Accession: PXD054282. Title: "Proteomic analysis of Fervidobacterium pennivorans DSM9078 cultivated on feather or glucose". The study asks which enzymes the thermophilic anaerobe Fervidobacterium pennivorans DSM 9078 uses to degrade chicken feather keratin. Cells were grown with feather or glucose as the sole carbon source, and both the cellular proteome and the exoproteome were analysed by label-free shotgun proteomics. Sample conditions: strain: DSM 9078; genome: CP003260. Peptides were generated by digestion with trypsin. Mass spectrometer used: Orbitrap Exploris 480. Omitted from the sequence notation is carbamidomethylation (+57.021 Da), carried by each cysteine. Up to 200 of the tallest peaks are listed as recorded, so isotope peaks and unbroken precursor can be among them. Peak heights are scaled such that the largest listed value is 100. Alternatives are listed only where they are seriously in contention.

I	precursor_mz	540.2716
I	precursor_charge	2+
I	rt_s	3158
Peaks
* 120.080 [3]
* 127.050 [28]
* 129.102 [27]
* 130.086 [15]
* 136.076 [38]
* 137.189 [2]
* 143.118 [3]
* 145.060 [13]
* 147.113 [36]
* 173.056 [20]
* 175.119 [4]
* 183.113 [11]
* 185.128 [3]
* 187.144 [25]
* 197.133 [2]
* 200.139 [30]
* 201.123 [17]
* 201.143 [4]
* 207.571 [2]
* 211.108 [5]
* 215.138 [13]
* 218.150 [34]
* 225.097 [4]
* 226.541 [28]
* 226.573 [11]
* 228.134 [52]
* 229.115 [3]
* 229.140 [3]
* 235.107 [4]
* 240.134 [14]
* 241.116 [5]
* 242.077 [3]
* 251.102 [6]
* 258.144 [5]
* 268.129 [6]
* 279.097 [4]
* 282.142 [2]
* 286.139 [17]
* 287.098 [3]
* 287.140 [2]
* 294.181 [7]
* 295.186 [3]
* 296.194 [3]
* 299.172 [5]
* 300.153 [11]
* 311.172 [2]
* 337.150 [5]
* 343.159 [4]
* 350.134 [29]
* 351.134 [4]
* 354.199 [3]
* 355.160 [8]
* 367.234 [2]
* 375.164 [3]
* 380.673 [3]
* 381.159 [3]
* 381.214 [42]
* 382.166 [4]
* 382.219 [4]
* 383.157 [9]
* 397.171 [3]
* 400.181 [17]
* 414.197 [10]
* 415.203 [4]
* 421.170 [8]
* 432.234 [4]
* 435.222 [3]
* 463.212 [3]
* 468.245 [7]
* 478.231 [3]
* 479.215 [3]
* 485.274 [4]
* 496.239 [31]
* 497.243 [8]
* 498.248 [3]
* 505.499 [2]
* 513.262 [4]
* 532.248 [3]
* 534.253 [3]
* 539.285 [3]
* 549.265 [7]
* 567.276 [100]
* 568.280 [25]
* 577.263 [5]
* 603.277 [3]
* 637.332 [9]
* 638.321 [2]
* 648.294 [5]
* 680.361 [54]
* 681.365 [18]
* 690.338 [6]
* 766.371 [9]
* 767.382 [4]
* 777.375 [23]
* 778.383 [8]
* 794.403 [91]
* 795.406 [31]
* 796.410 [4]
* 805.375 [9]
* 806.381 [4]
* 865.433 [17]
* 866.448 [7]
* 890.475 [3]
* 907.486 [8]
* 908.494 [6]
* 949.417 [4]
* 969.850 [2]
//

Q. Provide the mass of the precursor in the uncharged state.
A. Neutral mass = 2 × (m/z − 1.00728) = 1078.529 Da.

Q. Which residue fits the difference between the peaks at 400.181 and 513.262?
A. The match is leucine or isoleucine (L/I): gap 113.081, residue mass 113.084.

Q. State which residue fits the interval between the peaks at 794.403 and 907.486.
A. The interval measures 113.083 and matches leucine or isoleucine (L/I), residue mass 113.084.

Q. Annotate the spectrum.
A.
| m/z | ion |
|---|---|
| 147.11 | y1 +K |
| 218.15 | y2 +A |
| 381.21 | y3 +Y |
| 496.24 | y4 +D |
| 567.28 | y5 +A |
| 680.36 | y6 +I |
| 794.40 | y7 +N |
| 907.49 | y8 +I |
| 173.06 | b2 +GD |
| 286.14 | b3 +I |
| 400.18 | b4 +N |
| 513.26 | b5 +I |
| 129.10 | y1-H2O |
| 130.09 | y1-NH3 |
| 200.14 | y2-H2O |
| 201.12 | y2-NH3 |
| 478.23 | y4-H2O |
| 479.22 | y4-NH3 |
| 549.27 | y5-H2O |
| 777.38 | y7-NH3 |
| 268.13 | b3-H2O |
| 383.16 | b4-NH3 |
| 145.06 | a2 |
| 258.14 | a3 |
| 485.27 | a5 |
| 185.13 | int(IA) |
| 228.13 | int(IN) |
| 235.11 | int(YA) |
| 251.10 | int(DY-CO) |
| 279.10 | int(DY) |
| 299.17 | int(NIA) |
| 300.15 | int(IAD) |
| 343.16 | int(DIN) |
| 350.13 | int(ADY) |
| 414.20 | int(NIAD) |
| 421.17 | int(ADYA) |
| 136.08 | Imm-Y |
| 201.14 | y2-H2O isotope |
| 229.14 | int(IN) isotope |
| 287.14 | b3 isotope |
| 351.13 | int(ADY) isotope |
| 382.22 | y3 isotope |
| 415.20 | int(NIAD) isotope |
| 497.24 | y4 isotope |
| 498.25 | y4 2nd isotope |
| 568.28 | y5 isotope |
| 681.37 | y6 isotope |
| 778.38 | y7-NH3 isotope |
| 795.41 | y7 isotope |
| 796.41 | y7 2nd isotope |
| 908.49 | y8 isotope |

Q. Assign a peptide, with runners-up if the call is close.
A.
* GDINIADYAK - 99%

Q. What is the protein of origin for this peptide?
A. Carbohydrate ABC transporter substrate-binding protein, CUT1 family (Ferpe_0815, H9UBN8), residues 403 to 412.